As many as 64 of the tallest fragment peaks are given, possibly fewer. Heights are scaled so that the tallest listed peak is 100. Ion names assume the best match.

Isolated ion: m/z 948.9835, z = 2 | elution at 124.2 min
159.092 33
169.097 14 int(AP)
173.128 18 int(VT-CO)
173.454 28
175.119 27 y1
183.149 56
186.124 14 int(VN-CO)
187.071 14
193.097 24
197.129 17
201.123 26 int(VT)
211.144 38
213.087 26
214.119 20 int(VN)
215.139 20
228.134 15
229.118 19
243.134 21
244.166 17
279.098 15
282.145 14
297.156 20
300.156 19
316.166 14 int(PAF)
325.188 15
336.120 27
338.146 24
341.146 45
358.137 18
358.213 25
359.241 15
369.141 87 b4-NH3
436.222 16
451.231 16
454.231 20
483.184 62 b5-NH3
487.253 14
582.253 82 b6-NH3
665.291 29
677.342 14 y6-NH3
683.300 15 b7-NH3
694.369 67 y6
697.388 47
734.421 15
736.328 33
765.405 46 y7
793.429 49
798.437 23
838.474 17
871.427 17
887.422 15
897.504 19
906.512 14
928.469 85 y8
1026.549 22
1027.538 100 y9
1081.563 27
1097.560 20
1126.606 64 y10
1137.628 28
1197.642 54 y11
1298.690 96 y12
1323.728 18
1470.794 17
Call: DNGVNVTAVVYAPAFGFR - very likely
Modifications: none | Formula: C87H129N23O25 | Bond coverage: 8 of 17 | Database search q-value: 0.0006 | Protein: R-phenyllactate dehydratase, medium subunit (fldB, D5RC20)

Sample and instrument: Organism(s): Fusobacterium nucleatum subsp. nucleatum ATCC 23726. Conditions of this sample: strain: ATCC 23726; material: cells; genome: NZ_CP028109.1. The protein sample was treated with trypsin for digestion. Fragmentation by HCD; spectra measured on Orbitrap Fusion.